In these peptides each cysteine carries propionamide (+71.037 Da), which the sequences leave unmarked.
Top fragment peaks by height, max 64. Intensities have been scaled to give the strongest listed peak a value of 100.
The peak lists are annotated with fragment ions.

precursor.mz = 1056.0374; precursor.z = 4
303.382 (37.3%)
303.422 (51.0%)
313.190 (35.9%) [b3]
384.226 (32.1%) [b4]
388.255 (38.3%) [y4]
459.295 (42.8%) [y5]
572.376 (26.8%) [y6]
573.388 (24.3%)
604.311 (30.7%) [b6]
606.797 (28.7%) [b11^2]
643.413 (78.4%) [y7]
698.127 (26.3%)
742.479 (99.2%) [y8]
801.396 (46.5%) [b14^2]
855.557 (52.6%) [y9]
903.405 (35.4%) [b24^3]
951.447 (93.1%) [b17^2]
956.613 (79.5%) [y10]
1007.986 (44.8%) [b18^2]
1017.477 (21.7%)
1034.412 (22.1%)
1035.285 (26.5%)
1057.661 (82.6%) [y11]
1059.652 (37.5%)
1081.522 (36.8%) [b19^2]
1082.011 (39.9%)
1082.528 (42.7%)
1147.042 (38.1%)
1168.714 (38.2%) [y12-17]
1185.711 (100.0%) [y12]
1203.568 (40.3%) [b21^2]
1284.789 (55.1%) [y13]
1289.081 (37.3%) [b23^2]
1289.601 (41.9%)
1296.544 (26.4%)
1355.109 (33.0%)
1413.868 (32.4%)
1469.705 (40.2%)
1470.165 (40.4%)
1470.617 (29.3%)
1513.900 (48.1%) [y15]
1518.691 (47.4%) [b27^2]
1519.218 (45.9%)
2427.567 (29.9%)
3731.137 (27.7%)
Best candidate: AIQAYGMKPHDIFEANDLFEN(+0.98)GNMTQVQTTLVALAGLAK
Confidence: 85%
Other possibilities: AIQAYGMKPHDIFEANDLFENGN(+0.98)MTQVQTTLVALAGLAK - 5%
Formula: C187H294N48O59S2
Matched intensity: 64%
Bonds covered: 21 of 38
Organism: Homo sapiens
Order not shown by the fragments: A1-Q3, Y5-G6, M7-D11, I12-E14, A15-D17, E20-N21, G22-N23, T25-Q26, G36-K39

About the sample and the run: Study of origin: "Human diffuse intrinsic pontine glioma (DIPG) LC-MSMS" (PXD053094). Species sampled: Homo sapiens. The sample: material: anti-Flag immunoprecipitate from whole-cell lysate; extract: Flag affinity pull-down, SDS-PAGE gel bands. Digestion protease: trypsin. The peptide ions were fragmented by HCD; the mass spectrometer was Q Exactive HF.